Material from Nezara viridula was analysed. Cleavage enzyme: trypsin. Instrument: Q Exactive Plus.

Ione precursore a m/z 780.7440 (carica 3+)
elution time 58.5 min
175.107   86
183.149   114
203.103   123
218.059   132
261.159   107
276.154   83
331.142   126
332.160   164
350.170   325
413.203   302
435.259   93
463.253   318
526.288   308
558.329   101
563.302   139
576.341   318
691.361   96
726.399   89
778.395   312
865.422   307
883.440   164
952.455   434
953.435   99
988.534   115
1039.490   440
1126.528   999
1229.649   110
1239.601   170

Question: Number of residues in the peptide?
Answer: The peptide is 22 residues long.

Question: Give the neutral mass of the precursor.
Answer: Multiplying (m/z − 1.00728) by 3 gives a neutral mass of 2339.210 Da.

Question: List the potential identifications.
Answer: TTFLLPISDLISSSSQSSLEKS - 0.98

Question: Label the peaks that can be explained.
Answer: a2 at 175.107, b2 at 203.103, internal FL at 261.159, b3-H2O at 332.160, b3 at 350.170, internal PISD at 413.203, a4 at 435.259, b4 at 463.253, internal PISDL at 526.288, b5-H2O at 558.329, y5 at 563.302, b5 at 576.341, y7 at 778.395, y8 at 865.422, y9 at 952.455, b9 at 988.534, y10 at 1039.490, y11 at 1126.528, y12 at 1239.601

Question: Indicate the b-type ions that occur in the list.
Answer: b2, b3, b4, b5 and b9.

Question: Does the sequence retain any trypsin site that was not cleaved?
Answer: 1, located after K21.

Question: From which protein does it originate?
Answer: Uncharacterized protein (NEZAVI_LOCUS632, A0A9P0DWC3), residues 603 to 624.

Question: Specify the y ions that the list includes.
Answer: y5, y7, y8, y9, y10, y11 and y12.